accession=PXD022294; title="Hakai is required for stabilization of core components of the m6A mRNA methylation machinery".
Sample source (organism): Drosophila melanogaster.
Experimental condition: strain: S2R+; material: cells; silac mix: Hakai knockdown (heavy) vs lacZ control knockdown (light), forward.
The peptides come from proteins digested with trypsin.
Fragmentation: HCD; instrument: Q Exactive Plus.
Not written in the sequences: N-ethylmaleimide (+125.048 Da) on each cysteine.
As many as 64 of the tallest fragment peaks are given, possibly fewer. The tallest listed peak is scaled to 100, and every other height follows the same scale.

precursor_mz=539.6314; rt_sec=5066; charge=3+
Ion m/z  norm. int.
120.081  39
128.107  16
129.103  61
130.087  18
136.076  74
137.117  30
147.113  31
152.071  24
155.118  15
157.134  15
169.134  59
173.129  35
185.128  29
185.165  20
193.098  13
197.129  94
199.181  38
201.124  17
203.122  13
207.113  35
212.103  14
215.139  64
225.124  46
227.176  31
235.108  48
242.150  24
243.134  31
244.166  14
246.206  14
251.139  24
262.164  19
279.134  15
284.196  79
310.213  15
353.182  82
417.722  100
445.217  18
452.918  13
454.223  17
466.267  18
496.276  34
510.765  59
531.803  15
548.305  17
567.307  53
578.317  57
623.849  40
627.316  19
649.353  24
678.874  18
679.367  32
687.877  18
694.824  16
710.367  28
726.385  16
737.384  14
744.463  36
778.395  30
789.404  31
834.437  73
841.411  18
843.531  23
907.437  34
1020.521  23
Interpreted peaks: b3-H2O (353.182), a2 (215.139), y1-H2O (129.103), y9^2+ (510.765), y10^2+ (567.307), b2-H2O (225.124), y11^2+ (623.849), y8 (907.437), y12-NH3^2+ (679.367), b2 (243.134), y1 (147.113), y7 (778.395), y6 (649.353), y9 (1020.521), b4-H2O (466.267), y1-NH3 (130.087), y12-H2O^2+ (678.874), y12^2+ (687.877), y8-H2O^2+ (445.217), y8^2+ (454.223), y5 (548.305)
Peptide matches:
1. ELQLLLEETGSKEK: 99%
Modifications: none | Theoretical neutral mass: 1615.8669 Da | Share of listed intensity explained: 35% | Backbone bonds with an ion: 9 of 13 | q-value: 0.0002 | Precursor neutral mass: 1615.872 Da | Order not fixed by the main ion series: E1-L2, G10-E13